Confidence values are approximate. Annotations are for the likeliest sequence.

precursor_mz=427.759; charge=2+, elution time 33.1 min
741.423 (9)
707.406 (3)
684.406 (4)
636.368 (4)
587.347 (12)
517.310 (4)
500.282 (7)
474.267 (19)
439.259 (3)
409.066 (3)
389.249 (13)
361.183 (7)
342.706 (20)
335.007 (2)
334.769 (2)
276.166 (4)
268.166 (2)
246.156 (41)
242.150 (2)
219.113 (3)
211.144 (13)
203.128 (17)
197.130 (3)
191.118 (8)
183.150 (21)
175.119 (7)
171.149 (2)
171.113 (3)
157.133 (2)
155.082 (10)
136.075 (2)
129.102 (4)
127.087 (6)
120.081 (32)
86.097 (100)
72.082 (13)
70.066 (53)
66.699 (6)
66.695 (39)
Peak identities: [(175.119, "y1 +R"), (246.156, "y2 +A"), (361.183, "y3 +D"), (474.267, "y4 +L"), (587.347, "y5 +L"), (684.406, "y6 +P"), (342.706, "y6 2+"), (741.423, "y7 +G"), (171.113, "b2 +LG"), (268.166, "b3 +P"), (127.087, "int. GP-CO"), (155.082, "int. GP"), (183.150, "int. PL-CO"), (211.144, "int. PL"), (70.066, "imm P"), (86.097, "imm L/I")]
Proposed peptides:
- LGPLLDAR (high, 99%)
PTMs: none
Formula: C38H67N11O11
Matched intensity: 65%
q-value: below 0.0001
Organism: Caulobacter vibrioides
Observed mass: 853.503 Da
Order not shown by the fragments: none

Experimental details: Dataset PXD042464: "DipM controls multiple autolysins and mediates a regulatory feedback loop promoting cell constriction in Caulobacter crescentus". Organism: Caulobacter vibrioides. Experimental condition: strain: NA1000 derivative; material: cells; extract: anti-FLAG co-immunoprecipitation after formaldehyde crosslinking. Proteolytic enzyme: trypsin. How were the spectra acquired? On Q Exactive Plus, using HCD.